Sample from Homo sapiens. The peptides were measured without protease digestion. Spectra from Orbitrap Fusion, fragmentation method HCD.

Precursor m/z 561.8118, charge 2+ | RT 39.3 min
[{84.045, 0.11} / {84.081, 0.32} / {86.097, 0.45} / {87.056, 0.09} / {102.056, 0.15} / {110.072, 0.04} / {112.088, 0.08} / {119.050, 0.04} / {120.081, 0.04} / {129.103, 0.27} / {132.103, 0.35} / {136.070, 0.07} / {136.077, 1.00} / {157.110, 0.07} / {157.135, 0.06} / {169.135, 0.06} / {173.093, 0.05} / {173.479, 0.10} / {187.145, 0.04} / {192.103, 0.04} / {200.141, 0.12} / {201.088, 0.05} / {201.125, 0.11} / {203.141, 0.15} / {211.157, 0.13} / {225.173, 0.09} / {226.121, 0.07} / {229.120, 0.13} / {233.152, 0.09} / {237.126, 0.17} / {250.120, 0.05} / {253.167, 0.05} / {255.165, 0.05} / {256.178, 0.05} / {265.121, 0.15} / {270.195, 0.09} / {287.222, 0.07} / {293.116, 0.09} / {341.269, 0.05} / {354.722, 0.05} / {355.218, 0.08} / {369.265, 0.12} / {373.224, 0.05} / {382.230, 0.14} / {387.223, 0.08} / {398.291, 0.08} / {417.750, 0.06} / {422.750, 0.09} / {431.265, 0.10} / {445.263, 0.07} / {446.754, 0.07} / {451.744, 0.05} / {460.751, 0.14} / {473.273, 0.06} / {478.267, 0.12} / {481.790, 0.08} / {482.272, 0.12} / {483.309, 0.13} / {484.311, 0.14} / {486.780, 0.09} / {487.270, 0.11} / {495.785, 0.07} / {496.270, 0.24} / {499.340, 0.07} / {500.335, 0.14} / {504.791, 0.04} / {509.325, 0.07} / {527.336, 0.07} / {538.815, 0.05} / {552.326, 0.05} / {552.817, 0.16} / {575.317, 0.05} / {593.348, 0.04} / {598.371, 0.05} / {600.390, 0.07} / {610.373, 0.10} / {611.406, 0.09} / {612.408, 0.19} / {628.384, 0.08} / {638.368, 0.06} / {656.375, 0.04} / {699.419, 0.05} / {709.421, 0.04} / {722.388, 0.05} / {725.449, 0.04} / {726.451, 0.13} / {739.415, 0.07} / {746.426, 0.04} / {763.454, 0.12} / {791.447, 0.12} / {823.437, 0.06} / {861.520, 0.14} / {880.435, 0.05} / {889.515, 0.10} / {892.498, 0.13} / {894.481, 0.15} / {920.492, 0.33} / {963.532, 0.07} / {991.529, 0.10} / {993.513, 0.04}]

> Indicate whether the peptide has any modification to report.
No modifications to list.

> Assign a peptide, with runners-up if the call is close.
RLKETYEAL - 0.99

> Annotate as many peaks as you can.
{"84.05": "Imm-E-H2O", "84.08": "Imm-K-NH3", "86.10": "Imm-L/I", "102.06": "Imm-E", "112.09": "Imm-R-NH3", "132.10": "y1", "136.08": "Imm-Y", "203.14": "y2", "253.17": "b2-NH3", "255.17": "b4-H2O++", "270.20": "b2", "387.22": "b6-H2O++", "398.29": "b3", "451.74": "b7-H2O++", "460.75": "b7++", "496.27": "b8++", "499.34": "a4", "509.33": "b4-H2O", "527.34": "b4", "552.82": "p-H2O++", "600.39": "a5", "610.37": "b5-H2O", "628.38": "b5", "763.45": "a6", "791.45": "b6", "892.50": "a7", "920.49": "b7", "963.53": "a8", "991.53": "b8"}